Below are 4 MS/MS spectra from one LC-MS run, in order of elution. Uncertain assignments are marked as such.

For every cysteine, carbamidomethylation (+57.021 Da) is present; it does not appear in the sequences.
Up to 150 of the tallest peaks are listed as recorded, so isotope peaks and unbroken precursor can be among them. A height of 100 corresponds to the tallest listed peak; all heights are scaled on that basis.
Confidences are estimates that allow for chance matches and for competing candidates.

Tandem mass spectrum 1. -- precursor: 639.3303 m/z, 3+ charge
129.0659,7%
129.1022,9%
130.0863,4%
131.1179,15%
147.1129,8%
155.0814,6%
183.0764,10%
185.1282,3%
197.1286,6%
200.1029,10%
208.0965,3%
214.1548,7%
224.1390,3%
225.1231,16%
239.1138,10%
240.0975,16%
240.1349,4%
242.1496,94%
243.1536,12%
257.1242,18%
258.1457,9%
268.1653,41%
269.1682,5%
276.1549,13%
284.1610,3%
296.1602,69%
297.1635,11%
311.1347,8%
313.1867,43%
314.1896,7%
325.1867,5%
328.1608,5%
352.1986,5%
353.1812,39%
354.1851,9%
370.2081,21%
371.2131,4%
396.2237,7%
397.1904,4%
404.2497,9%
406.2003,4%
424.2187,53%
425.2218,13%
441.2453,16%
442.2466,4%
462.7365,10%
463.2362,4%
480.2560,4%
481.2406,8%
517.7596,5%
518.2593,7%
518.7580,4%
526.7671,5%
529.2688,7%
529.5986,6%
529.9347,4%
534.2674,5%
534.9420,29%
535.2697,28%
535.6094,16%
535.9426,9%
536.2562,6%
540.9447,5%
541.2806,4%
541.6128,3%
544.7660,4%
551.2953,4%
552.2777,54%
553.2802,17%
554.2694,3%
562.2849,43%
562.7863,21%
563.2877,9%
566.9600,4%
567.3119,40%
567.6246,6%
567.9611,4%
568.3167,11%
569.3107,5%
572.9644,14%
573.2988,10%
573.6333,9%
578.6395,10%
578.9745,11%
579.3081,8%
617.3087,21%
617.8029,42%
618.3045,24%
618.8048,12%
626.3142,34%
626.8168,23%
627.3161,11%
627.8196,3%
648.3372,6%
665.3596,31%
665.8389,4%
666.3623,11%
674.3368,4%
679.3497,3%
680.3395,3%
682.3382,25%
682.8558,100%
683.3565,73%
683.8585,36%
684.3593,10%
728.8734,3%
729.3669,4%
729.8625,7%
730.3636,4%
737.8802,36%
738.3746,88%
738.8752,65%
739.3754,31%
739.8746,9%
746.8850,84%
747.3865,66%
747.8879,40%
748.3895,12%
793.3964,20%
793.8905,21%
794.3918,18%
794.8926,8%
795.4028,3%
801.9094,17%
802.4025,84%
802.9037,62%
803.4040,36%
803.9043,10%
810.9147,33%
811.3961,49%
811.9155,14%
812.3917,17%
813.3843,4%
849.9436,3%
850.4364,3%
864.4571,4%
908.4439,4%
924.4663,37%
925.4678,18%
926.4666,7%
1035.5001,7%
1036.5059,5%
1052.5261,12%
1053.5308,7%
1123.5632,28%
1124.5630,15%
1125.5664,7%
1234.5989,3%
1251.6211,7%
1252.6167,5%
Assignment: (pyro)-QALQQLQAQLEDYKEK
Certainty: 99%
Modified residues: cyclisation to pyroglutamate on the N-terminus | Organism: Homo sapiens | Residues whose order the peaks leave open: Q1-A2, L10-E11
Interpreted peaks:
147.1129 y1
276.1549 y2
404.2497 y3
567.3119 y4
284.1610 y4^2+
682.3382 y5
924.4663 y7
462.7365 y7^2+
1052.5261 y8
526.7671 y8^2+
1123.5632 y9
562.2849 y9^2+
1251.6211 y10
626.3142 y10^2+
682.8558 y11^2+
746.8850 y12^2+
810.9147 y13^2+
540.9447 y13^3+
578.6395 y14^3+
183.0764 b2
296.1602 b3
424.2187 b4
552.2777 b5
665.3596 b6
864.4571 b8
129.1022 y1-H2O
130.0863 y1-NH3
258.1457 y2-H2O
397.1904 y6-H2O^2+
1035.5001 y8-NH3
517.7596 y8-H2O^2+
1234.5989 y10-NH3
617.3087 y10-H2O^2+
617.8029 y10-NH3^2+
674.3368 y11-NH3^2+
737.8802 y12-H2O^2+
738.3746 y12-NH3^2+
801.9094 y13-H2O^2+
802.4025 y13-NH3^2+
534.2674 b5-H2O
648.3372 b6-NH3
155.0814 a2
268.1653 a3
396.2237 a4
185.1282 internal-AL
200.1029 internal-QA
214.1548 internal-LQ-CO
242.1496 internal-LQ
257.1242 internal-QQ
313.1867 internal-ALQ
328.1608 internal-QAQ
370.2081 internal-LQQ
441.2453 internal-ALQQ
243.1536 internal-LQ 13C
269.1682 a3 13C
297.1635 b3 13C
314.1896 internal-ALQ 13C
371.2131 internal-LQQ 13C
425.2218 b4 13C
442.2466 internal-ALQQ 13C
463.2362 y7^2+ 13C
541.2806 y13^3+ 13C
541.6128 y13^3+ 13C2
553.2802 b5 13C
562.7863 y9^2+ 13C
563.2877 y9^2+ 13C2
568.3167 y4 13C
578.9745 y14^3+ 13C
579.3081 y14^3+ 13C2
618.3045 y10-NH3^2+ 13C
618.8048 y10-NH3^2+ 13C2
626.8168 y10^2+ 13C
627.3161 y10^2+ 13C2
627.8196 y10^2+ 13C3
666.3623 b6 13C
683.3565 y11^2+ 13C
683.8585 y11^2+ 13C2
684.3593 y11^2+ 13C3
738.8752 y12-NH3^2+ 13C
739.3754 y12-NH3^2+ 13C2
739.8746 y12-NH3^2+ 13C3
747.3865 y12^2+ 13C
747.8879 y12^2+ 13C2
748.3895 y12^2+ 13C3
802.9037 y13-NH3^2+ 13C
803.4040 y13-NH3^2+ 13C2
803.9043 y13-NH3^2+ 13C3
925.4678 y7 13C
926.4666 y7 13C2
1036.5059 y8-NH3 13C
1053.5308 y8 13C
1124.5630 y9 13C
1125.5664 y9 13C2
1252.6167 y10 13C

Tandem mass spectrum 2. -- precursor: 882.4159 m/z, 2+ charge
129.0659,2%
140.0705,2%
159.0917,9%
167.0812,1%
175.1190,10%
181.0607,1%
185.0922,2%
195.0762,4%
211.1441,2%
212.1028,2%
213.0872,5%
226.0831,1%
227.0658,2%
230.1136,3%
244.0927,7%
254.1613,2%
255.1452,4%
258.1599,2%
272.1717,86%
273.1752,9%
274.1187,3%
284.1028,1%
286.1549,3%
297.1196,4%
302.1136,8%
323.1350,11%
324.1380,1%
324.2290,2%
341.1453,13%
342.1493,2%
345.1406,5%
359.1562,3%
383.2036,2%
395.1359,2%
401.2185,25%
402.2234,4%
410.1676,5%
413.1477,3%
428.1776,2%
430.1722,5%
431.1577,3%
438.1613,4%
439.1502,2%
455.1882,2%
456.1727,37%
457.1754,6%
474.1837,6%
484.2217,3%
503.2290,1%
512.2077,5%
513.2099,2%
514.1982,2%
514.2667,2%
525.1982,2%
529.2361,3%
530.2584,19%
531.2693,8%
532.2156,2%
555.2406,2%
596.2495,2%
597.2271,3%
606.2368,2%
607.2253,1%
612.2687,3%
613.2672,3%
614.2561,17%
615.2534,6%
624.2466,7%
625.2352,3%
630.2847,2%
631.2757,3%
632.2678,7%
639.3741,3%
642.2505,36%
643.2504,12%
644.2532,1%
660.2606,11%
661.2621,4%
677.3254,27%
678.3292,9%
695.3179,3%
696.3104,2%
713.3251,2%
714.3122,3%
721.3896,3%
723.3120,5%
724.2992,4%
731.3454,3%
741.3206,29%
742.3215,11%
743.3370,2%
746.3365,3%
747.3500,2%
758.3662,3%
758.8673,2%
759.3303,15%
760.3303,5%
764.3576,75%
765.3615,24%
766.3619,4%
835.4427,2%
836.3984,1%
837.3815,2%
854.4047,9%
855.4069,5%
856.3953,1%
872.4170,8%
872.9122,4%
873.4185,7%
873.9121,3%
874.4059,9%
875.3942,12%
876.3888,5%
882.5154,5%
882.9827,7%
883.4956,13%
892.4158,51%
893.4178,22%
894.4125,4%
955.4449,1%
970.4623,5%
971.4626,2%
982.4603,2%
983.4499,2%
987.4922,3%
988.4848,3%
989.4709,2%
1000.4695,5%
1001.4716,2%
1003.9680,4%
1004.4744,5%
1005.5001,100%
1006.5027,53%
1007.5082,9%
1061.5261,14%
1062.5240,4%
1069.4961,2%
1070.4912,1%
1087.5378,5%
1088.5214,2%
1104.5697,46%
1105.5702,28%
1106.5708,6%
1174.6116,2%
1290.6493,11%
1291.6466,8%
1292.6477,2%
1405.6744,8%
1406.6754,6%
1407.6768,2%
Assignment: QTQ(deam)DWVLQSFEEPR
Certainty: 65%
Other contenders: Q(deam)TQDWVLQSFEEPR 35%
These differ only in where the modification sits.
Organism: Homo sapiens
Interpreted peaks (top candidate):
175.1190 y1
272.1717 y2
401.2185 y3
530.2584 y4
677.3254 y5
764.3576 y6
892.4158 y7
1005.5001 y8
1104.5697 y9
1290.6493 y10
1405.6744 y11
230.1136 b2
359.1562 b3
474.1837 b4
660.2606 b5
759.3303 b6
872.4170 b7
1000.4695 b8
254.1613 y2-H2O
255.1452 y2-NH3
383.2036 y3-H2O
874.4059 y7-H2O
875.3942 y7-NH3
987.4922 y8-H2O
1087.5378 y9-NH3
212.1028 b2-H2O
213.0872 b2-NH3
341.1453 b3-H2O
456.1727 b4-H2O
642.2505 b5-H2O
741.3206 b6-H2O
854.4047 b7-H2O
982.4603 b8-H2O
983.4499 b8-NH3
1069.4961 b9-H2O
632.2678 a5
258.1599 internal-WV-CO
274.1187 internal-DW-CO
286.1549 internal-WV
302.1136 internal-DW
431.1577 internal-Q(deam)DW
514.2667 internal-DWVL
159.0917 imm(W)
273.1752 y2 13C
342.1493 b3-H2O 13C
402.2234 y3 13C
457.1754 b4-H2O 13C
643.2504 b5-H2O 13C
644.2532 b5-H2O 13C2
661.2621 b5 13C
678.3292 y5 13C
742.3215 b6-H2O 13C
760.3303 b6 13C
765.3615 y6 13C
766.3619 y6 13C2
855.4069 b7-H2O 13C
873.4185 b7 13C
893.4178 y7 13C
1001.4716 b8 13C
1006.5027 y8 13C
1007.5082 y8 13C2
1070.4912 b9-H2O 13C
1105.5702 y9 13C
1106.5708 y9 13C2
1291.6466 y10 13C
1292.6477 y10 13C2
1406.6754 y11 13C
1407.6768 y11 13C2

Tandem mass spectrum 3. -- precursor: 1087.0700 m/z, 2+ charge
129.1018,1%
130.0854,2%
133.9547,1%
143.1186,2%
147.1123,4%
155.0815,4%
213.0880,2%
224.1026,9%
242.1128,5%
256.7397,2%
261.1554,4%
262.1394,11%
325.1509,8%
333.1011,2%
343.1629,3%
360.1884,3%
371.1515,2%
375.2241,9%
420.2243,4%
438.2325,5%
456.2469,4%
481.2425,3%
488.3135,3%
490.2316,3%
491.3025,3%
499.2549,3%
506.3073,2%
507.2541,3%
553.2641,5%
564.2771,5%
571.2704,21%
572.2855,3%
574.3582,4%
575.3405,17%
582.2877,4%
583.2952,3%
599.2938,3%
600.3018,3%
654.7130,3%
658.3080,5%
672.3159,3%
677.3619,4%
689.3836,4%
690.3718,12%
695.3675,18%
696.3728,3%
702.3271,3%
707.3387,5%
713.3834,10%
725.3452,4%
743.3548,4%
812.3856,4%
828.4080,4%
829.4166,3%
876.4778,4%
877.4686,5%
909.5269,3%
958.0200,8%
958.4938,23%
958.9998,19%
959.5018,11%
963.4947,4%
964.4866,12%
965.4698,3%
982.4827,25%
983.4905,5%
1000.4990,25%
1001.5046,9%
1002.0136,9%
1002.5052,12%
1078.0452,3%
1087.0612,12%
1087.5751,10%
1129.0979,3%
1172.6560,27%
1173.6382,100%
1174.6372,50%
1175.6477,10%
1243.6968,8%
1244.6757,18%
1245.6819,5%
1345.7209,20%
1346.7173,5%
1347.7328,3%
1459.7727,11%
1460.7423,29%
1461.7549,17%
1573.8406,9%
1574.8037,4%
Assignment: VASPGSTIDTAPLSSVDSLIN(deam)K
Certainty: 90%
Modified residues: deamidation on N21 | Organism: Homo sapiens | Residues whose order the peaks leave open: V1-S3, P4-S6, P12-L13, S15-V16
Interpreted peaks:
147.1123 y1
262.1394 y2
375.2241 y3
488.3135 y4
575.3405 y5
690.3718 y6
876.4778 y8
963.4947 y9
1173.6382 y11
1244.6757 y12
1345.7209 y13
1460.7423 y14
1573.8406 y15
958.4938 y19^2+
499.2549 b6
600.3018 b7
713.3834 b8
828.4080 b9
1000.4990 b11
129.1018 y1-H2O
130.0854 y1-NH3
481.2425 b6-H2O
582.2877 b7-H2O
695.3675 b8-H2O
982.4827 b11-H2O
143.1186 a2
1078.0452 precursor-H2O^2+
1087.0612 precursor^2+
155.0815 internal-PG
224.1026 internal-SPG-H2O
242.1128 internal-SPG
343.1629 internal-PGST
456.2469 internal-PGSTI
571.2704 internal-PGSTID
583.2952 b7-H2O 13C
696.3728 b8-H2O 13C
829.4166 b9 13C
958.9998 y19^2+ 13C
959.5018 y19^2+ 13C2
983.4905 b11-H2O 13C
1001.5046 b11 13C
1174.6372 y11 13C
1175.6477 y11 13C2
1245.6819 y12 13C
1346.7173 y13 13C
1461.7549 y14 13C

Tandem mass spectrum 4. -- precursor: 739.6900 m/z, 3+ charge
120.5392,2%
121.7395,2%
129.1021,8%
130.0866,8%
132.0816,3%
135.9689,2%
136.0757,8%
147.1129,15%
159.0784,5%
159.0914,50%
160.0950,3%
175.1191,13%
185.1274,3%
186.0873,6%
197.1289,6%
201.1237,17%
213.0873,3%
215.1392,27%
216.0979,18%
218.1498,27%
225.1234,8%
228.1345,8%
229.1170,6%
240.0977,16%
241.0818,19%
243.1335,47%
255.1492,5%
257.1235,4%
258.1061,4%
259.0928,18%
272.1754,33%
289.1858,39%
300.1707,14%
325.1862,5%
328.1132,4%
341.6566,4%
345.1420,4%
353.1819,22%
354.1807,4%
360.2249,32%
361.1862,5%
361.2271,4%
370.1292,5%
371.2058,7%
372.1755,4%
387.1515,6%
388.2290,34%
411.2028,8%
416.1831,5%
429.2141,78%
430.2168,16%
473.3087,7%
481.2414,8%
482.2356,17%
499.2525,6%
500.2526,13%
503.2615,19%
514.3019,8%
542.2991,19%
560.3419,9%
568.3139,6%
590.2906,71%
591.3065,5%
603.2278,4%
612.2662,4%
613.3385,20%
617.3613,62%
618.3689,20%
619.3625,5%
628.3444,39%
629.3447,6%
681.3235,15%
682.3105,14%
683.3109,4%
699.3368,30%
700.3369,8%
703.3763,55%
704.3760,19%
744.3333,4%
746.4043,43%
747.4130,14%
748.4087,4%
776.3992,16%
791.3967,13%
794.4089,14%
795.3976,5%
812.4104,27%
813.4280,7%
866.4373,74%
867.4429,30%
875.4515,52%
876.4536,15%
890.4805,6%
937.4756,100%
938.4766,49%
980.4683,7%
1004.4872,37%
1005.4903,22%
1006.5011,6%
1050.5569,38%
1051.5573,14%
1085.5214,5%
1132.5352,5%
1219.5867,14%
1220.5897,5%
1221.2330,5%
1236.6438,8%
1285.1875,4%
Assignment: QQLEEALN(deam)ASQEEEGSLAAAK
Certainty: 95%
Modified residues: deamidation on N8 | Organism: Homo sapiens | Residues whose order the peaks leave open: L3-E4, N8-A9
Interpreted peaks:
147.1129 y1
218.1498 y2
289.1858 y3
360.2249 y4
473.3087 y5
560.3419 y6
617.3613 y7
746.4043 y8
875.4515 y9
1004.4872 y10
1132.5352 y11
1219.5867 y12
795.3976 y16^2+
257.1235 b2
499.2525 b4
699.3368 b6
812.4104 b7
1085.5214 b10
129.1021 y1-H2O
130.0866 y1-NH3
201.1237 y2-NH3
429.2141 y9-H2O^2+
240.0977 b2-NH3
353.1819 b3-NH3
481.2414 b4-H2O
681.3235 b6-H2O
682.3105 b6-NH3
794.4089 b7-H2O
980.4683 b9-H2O
345.1420 internal-SQE
372.1755 internal-LEE
387.1515 internal-QEE
361.2271 y4 13C
618.3689 y7 13C
683.3109 b6-NH3 13C
700.3369 b6 13C
747.4130 y8 13C
876.4536 y9 13C
1005.4903 y10 13C
1006.5011 y10 13C2
1220.5897 y12 13C

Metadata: This sample is of Homo sapiens origin. Digestion enzyme: trypsin. These are HCD spectra.